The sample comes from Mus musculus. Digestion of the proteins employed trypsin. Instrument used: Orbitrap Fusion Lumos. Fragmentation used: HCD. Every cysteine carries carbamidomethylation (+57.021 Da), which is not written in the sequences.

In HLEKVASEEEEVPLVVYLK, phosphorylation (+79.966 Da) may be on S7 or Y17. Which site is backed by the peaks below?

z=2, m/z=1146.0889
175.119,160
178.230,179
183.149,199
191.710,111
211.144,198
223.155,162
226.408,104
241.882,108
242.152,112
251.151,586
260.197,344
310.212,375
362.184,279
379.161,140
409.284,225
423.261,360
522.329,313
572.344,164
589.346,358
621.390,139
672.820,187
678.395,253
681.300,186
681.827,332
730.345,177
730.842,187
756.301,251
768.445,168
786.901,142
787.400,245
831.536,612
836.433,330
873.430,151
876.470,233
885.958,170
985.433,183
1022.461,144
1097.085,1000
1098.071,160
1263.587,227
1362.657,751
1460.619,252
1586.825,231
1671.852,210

The site is S7: HLEKVAS[+79.9663]EEEEVPLVVYLK. Take y3 at 423.261, y4 at 522.329 and y7 at 831.536: this evidence fits S7 and not Y17.

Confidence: 99%
Ions assigned: 1362.657 is b12-H3PO4, 831.536 is y7, 251.151 is b2, 310.212 is internal VPL, 423.261 is y3, 589.346 is b5-H2O, 260.197 is y2, 681.827 is b12-H3PO4++, 836.433 is b15-H3PO4++, 522.329 is y4, 362.184 is b3-H2O, 678.395 is b6, 787.400 is b14-H3PO4++ isotope, 1586.825 is y14-H3PO4, 1263.587 is b11-H3PO4, 409.284 is internal VPLV, 1671.852 is b15-H3PO4, 183.149 is internal PL-CO, 211.144 is internal PL, 572.344 is internal PLVVY, 223.155 is a2, 786.901 is b14-H3PO4++